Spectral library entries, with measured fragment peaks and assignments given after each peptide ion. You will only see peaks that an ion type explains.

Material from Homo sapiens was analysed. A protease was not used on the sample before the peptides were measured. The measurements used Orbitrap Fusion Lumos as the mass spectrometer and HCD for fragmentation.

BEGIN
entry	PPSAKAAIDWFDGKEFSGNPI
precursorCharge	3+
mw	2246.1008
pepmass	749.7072
# m/e, Intensity, label
120.081, 172, imm F
159.091, 121, imm W
229.118, 40, internal-ID
229.154, 1000, y2
302.113, 48, internal-DW
481.276, 81, b5
519.274, 71, b10++
623.353, 70, b7
736.437, 72, b8
742.883, 27, b14++
743.378, 49, b14++ iso1
807.396, 81, b15++
851.462, 159, b9
880.937, 69, b16++
924.457, 27, b17++
952.959, 78, b18++
1001.477, 68, b19-NH3++
1009.984, 279, b19++
1037.545, 74, b10
1063.503, 47, y10
1299.631, 66, b12
END
Est. probability: 99%